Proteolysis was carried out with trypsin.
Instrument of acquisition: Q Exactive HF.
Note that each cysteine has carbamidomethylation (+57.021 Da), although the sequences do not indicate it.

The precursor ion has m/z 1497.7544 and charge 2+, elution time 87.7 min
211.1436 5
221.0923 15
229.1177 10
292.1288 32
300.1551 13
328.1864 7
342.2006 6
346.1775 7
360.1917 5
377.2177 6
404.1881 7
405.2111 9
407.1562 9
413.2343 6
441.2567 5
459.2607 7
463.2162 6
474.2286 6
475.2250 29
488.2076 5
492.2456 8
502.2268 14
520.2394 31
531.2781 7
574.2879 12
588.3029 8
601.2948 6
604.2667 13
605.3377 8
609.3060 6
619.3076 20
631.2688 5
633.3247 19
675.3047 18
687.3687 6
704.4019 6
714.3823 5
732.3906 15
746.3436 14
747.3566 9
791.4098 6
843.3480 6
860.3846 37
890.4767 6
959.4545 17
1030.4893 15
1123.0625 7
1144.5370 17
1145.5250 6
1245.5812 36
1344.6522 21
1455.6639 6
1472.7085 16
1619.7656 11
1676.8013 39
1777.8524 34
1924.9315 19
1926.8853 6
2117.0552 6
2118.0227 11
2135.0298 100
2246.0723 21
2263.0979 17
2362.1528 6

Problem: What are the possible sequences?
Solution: GYALDLVQPLFTGFQVTNAVNAAEANDR (99%)

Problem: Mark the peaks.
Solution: 404.1881 -> y3; 475.2250 -> y4; 604.2667 -> y5; 675.3047 -> y6; 746.3436 -> y7; 860.3846 -> y8; 959.4545 -> y9; 1030.4893 -> y10; 1144.5370 -> y11; 1245.5812 -> y12; 1344.6522 -> y13; 1472.7085 -> y14; 1619.7656 -> y15; 1676.8013 -> y16; 1777.8524 -> y17; 1924.9315 -> y18; 2135.0298 -> y20; 2263.0979 -> y21; 2362.1528 -> y22; 221.0923 -> b2; 292.1288 -> b3; 405.2111 -> b4; 520.2394 -> b5; 633.3247 -> b6; 732.3906 -> b7; 843.3480 -> y8-NH3; 1455.6639 -> y14-NH3; 2117.0552 -> y20-H2O; 2118.0227 -> y20-NH3; 2246.0723 -> y21-NH3; 1123.0625 -> y21-H2O++; 502.2268 -> b5-H2O; 714.3823 -> b7-H2O; 377.2177 -> a4; 492.2456 -> a5; 704.4019 -> a7; 211.1436 -> int(PL); 229.1177 -> int(LD); 300.1551 -> int(ALD); 328.1864 -> int(DLV); 342.2006 -> int(LDL); 459.2607 -> int(PLFT); 463.2162 -> int(YALD)

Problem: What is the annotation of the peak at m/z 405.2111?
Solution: The identity of the m/z 405.2111 peak is b4: the first 4 residues (GYAL), charge 1+.

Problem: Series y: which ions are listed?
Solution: y3, y4, y5, y6, y7, y8, y9, y10, y11, y12, y13, y14, y15, y16, y17, y18, y20, y21 and y22.

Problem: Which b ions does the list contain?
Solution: b2, b3, b4, b5, b6 and b7.